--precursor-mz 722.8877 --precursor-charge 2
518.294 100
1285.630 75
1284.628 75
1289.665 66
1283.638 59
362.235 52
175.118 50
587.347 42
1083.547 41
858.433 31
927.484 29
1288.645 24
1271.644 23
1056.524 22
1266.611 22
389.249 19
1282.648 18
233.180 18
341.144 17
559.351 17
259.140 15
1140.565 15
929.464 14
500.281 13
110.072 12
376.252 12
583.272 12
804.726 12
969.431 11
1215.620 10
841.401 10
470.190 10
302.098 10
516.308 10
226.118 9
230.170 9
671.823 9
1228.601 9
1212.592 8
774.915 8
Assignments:
m/z 175.118: y1 +R
m/z 389.249: y3 +LT
m/z 518.294: y4 +E
m/z 858.433: y8
m/z 929.464: y9 +A
m/z 1083.547: y11 +PG
m/z 362.235: b1 +(+304.21)-G
m/z 516.308: b3 +PG
m/z 587.347: b4 +A
m/z 927.484: b8
m/z 1056.524: b9 +E
m/z 259.140: y2-NH3
m/z 500.281: y4-H2O
m/z 841.401: y8-NH3
m/z 559.351: a4
m/z 226.118: int. PGA
m/z 302.098: int. GDE
m/z 341.144: int. PAGD
m/z 470.190: int. PAGDE
m/z 583.272: int. PAGDEL
Peptide candidates: {"(+304.21)-GPGAPAGDELTR": "very strong"}
Chemical formula: C55[13C]7H102N16[15N]2O21 | Intensity explained: 51% | Bond coverage: 6 of 11 | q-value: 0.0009 | Organism: Homo sapiens | Observed mass: 1443.761 Da

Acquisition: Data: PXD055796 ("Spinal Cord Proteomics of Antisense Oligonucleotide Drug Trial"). Source species: Homo sapiens. Protease for the digest: trypsin. The fragmentation method was HCD, and the measurements were made on Orbitrap Astral.